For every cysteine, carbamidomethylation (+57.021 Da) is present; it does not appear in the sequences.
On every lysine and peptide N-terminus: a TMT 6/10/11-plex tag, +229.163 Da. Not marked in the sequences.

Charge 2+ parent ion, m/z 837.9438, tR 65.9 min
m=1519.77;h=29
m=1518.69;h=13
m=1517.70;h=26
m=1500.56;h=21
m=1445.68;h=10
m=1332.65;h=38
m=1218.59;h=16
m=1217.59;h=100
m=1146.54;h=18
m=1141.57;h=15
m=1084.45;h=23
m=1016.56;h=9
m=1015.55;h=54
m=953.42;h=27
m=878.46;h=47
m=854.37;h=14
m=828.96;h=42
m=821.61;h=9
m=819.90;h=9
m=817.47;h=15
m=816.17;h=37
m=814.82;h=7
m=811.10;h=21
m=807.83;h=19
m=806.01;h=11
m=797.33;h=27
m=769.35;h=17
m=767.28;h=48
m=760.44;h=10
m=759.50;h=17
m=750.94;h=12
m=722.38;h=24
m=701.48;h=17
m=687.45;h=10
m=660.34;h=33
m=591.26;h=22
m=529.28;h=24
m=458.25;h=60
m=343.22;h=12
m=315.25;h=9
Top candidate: IDAMHGVMGPYVR - 0.99
PTMs: only the fixed ones
Precursor error: +8.7 ppm
Bond coverage: 11 of 12
Measured neutral mass: 1673.873 Da
Residues whose order the peaks leave open: P10-Y11
What each peak is:
m/z 315.25: a(1)
m/z 343.22: b(1)
m/z 458.25: b(2)
m/z 529.28: b(3)
m/z 591.26: y(5)
m/z 660.34: b(4)
m/z 701.48: b(11)^2
m/z 722.38: y(6)
m/z 750.94: b(12)^2
m/z 769.35: a(5)
m/z 797.33: b(5)
m/z 821.61: y(7)
m/z 828.96: prec-H2O^2
m/z 854.37: b(6)
m/z 878.46: y(8)
m/z 953.42: b(7)
m/z 1015.55: y(9)
m/z 1016.56: y(9) M+1
m/z 1084.45: b(8)
m/z 1141.57: b(9)
m/z 1146.54: y(10)
m/z 1217.59: y(11)
m/z 1218.59: y(11) M+1
m/z 1332.65: y(12)

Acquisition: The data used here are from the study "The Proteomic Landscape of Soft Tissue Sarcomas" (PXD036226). Derived from Homo sapiens. Recorded for this sample: material: formalin-fixed paraffin-embedded tumour tissue; clinical group: soft tissue sarcoma; mixed: 10 sarcoma patient samples plus pooled reference; fraction: high-pH fraction 04. Digestion of the proteins employed trypsin. MS2 spectra: CID, acquired on Orbitrap Fusion Lumos. The fragment scans are low resolution (about ±0.5 m/z).